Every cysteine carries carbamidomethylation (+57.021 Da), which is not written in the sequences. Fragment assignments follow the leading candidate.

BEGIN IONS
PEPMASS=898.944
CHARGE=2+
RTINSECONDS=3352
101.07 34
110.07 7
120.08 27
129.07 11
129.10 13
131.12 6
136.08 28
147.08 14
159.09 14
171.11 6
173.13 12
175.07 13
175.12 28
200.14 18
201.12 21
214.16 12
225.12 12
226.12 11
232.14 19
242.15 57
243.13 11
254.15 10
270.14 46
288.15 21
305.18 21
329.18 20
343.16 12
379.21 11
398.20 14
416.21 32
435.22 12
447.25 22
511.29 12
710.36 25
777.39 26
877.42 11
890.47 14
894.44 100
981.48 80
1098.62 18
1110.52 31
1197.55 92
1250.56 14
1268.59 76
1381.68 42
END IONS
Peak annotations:
* 175.12 = y(1) +R
* 232.14 = y(2) +G
* 379.21 = y(3) +F
* 710.36 = y(6) +PSF
* 894.44 = y(8) +PS
* 981.48 = y(9) +S
* 1110.52 = y(10) +E
* 1197.55 = y(11) +S
* 1268.59 = y(12) +A
* 1381.68 = y(13) +L
* 175.07 = b(2) +SS
* 288.15 = b(3) +L
* 416.21 = b(4) +Q
* 877.42 = y(8)-NH3
* 270.14 = b(3)-H2O
* 398.20 = b(4)-H2O
* 511.29 = b(5)-H2O
* 147.08 = a(2)
* 173.13 = internal SL-CO
* 201.12 = internal SL
* 214.16 = internal LQ-CO
* 242.15 = internal LQ
* 329.18 = internal SLQ
* 101.07 = imm Q
* 120.08 = imm F
Proposed peptide: SSLQLASESPSPSFFGR
Confidence: very high, 99%
Next best: none
Modifications: none
Share of listed intensity explained: 75%
Bond coverage: 12 of 16
Neutral mass: 1795.873 Da
Specificity: one end was not made by the enzyme
Order not fixed by the main ion series: P10-S11, P12-F14

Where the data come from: The sample comes from Synechococcus elongatus PCC 7942 = FACHB-805. The sample: strain: PCC 7942; material: isolated thylakoid membranes; genotype: wild type; medium: BG11; treatment: growth light (40 µmol photons m-2 s-1); time: 14 days. Protease used: trypsin. The experiment used Q Exactive as its mass spectrometer.